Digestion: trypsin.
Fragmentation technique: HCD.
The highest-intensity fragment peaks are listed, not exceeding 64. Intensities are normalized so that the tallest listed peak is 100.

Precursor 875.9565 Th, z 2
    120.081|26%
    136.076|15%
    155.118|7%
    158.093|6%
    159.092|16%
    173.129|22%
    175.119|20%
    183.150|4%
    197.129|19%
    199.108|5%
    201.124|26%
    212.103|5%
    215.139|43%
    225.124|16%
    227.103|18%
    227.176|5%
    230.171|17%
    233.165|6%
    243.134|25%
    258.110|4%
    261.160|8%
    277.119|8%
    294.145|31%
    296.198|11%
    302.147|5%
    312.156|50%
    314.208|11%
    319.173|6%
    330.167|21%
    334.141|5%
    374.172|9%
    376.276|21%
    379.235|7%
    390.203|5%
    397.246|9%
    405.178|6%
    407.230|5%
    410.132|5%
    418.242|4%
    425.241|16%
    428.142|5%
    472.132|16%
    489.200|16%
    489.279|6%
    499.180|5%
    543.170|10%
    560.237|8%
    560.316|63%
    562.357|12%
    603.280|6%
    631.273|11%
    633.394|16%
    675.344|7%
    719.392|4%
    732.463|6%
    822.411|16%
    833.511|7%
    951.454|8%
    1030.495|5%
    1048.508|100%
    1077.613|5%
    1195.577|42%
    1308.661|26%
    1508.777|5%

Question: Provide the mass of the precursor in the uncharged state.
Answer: It is 1749.898 Da, since (m/z − 1.00728) × 2 gives that value.

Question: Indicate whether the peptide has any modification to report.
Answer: None.

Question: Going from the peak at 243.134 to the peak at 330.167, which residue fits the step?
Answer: Observed 87.033, residue mass 87.032, matched to serine (S).

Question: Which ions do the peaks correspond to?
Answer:
y1 +R 175.119
y3 +GS 319.173
y4 +V 418.242
y5 +A 489.279
y6 +A 560.316
y7 +D 675.344
y8 +F 822.411
y9 +E 951.454
y10 +P 1048.508
y11 +F 1195.577
y12 +L 1308.661
y14 +SI 1508.777
b2 +EI 243.134
b3 +S 330.167
y1-17 158.093
y3-17 302.147
y10-18 1030.495
b2-18 225.124
b3-18 312.156
b4-18 425.241
a2 215.139
internal IS-28 173.129
internal PE-28 199.108
internal IS 201.124
internal PE 227.103
internal IL 227.176
internal LF-28 233.165
internal DAA 258.110
internal LF 261.160
internal EF 277.119
internal ISI-18 296.198
internal ISI 314.208
internal FDA 334.141
internal FPE 374.172
internal FDAA 405.178
internal PEFD 489.200
internal PEFDA 560.237
internal PEFDAA 631.273
immonium F 120.081

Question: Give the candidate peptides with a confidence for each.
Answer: {"EISILFPEFDAAVGSR": "99%"}

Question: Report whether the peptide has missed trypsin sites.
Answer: No, none.

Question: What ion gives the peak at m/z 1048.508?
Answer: Ion: y10. m/z: 1048.508. Corresponds to the last 10 residues (PEFDAAVGSR), charge 1+.

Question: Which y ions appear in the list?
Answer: y1, y3, y4, y5, y6, y7, y8, y9, y10, y11, y12 and y14.

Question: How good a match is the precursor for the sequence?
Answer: Calc. m/z 875.9542, error +2.7 ppm.